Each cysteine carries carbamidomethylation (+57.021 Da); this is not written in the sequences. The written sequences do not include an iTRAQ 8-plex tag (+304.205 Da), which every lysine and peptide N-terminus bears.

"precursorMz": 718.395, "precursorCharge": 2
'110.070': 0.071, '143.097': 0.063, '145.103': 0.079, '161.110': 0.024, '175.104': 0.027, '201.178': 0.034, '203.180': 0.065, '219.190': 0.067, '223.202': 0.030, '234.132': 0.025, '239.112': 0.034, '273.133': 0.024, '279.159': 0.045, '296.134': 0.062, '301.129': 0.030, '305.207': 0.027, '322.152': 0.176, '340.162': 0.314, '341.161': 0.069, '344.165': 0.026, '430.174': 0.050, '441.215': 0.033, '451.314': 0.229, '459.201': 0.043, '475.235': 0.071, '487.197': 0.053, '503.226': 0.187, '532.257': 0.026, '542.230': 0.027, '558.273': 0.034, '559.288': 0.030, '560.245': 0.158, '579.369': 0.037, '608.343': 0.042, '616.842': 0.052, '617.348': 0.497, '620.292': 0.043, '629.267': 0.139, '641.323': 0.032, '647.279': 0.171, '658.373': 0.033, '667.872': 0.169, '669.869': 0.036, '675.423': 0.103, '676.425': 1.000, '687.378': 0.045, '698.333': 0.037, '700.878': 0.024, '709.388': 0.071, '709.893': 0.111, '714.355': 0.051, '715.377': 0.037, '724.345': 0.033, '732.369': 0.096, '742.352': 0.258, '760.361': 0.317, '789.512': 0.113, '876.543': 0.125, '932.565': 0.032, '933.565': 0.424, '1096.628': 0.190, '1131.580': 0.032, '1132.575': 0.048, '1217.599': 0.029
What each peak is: none
Best candidate: no peptide assigned
Neutral mass: 1434.775 Da

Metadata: In terms of species, the sample is from Mus musculus. The protein sample was treated with trypsin for digestion. Measured on 5800 TOF/TOF.